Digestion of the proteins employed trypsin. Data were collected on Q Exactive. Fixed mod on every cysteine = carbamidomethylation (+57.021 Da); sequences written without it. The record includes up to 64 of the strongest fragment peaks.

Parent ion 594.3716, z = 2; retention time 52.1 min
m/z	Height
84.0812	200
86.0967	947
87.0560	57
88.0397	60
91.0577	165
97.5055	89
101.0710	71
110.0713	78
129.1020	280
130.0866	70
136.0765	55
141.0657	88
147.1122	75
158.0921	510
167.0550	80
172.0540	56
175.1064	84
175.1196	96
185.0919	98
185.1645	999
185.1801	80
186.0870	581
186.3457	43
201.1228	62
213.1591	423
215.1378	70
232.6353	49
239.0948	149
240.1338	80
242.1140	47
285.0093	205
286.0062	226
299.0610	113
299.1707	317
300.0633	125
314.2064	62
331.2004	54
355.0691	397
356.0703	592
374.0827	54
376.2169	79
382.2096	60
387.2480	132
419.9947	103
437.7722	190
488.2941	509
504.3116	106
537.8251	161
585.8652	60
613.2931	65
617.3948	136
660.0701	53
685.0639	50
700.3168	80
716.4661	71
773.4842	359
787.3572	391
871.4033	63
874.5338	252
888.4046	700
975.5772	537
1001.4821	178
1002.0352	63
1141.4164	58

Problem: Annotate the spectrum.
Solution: y1 +K 147.1122, y3 +QT 376.2169, y4 +K 504.3116, y5 +L 617.3948, y6 +V 716.4661, y7 +G 773.4842, y7^2 387.2480, y8 +T 874.5338, y8^2 437.7722, y9 +T 975.5772, y9^2 488.2941, y10^2 +V 537.8251, b2 +LV 213.1591, b3 +T 314.2064, y1-18 129.1020, y1-17 130.0866, a2 185.1645, internal VT 201.1228, immonium K-17 84.0812, immonium L/I 86.0967, immonium Q 101.0710

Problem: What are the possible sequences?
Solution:
* LVTTGVLKQTK (prob. 0.99)

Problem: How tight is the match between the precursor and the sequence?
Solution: The calculated m/z is 594.3715, so the error is +0.1 ppm.

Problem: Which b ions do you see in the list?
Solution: b2 and b3.

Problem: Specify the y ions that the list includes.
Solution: y1, y3, y4, y5, y6, y7, y8, y9 and y10.